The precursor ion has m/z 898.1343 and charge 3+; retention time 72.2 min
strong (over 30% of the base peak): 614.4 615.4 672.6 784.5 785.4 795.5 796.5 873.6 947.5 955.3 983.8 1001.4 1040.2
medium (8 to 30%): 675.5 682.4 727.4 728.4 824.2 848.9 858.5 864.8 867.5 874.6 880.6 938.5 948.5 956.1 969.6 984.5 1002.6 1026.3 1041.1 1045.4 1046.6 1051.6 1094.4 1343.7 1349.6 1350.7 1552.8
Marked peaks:
| m/z | ion |
|---|---|
| 614.4 | y5 |
| 615.4 | y5+i |
| 672.6 | y12^2 |
| 675.5 | b12^2 |
| 727.4 | y6 |
| 784.5 | y7 |
| 824.2 | b15^2 |
| 873.6 | b16^2 |
| 947.5 | y8 |
| 948.5 | y8+i |
| 955.3 | b17^2 |
| 983.8 | b18^2 |
| 1040.2 | b19^2 |
| 1343.7 | y12 |
| 1349.6 | b12 |
| 1350.7 | b12+i |
Assignment: WYGQPHGAPELLPEAVYGLPEVNR (90%)
Mods: none
Elemental formula: C125H182N32O35
Calculated mass: 2691.3445 Da
Error: +13.6 ppm
Matched intensity: 58%
Bond coverage: 6 of 23
Residues the ladder does not order: W1-L12, P13-A15, P20-R24

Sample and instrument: Digestion of the proteins employed trypsin. Which instrument and fragmentation? Orbitrap Fusion and CID. Fragment masses are of low resolution, good to about 0.5 m/z.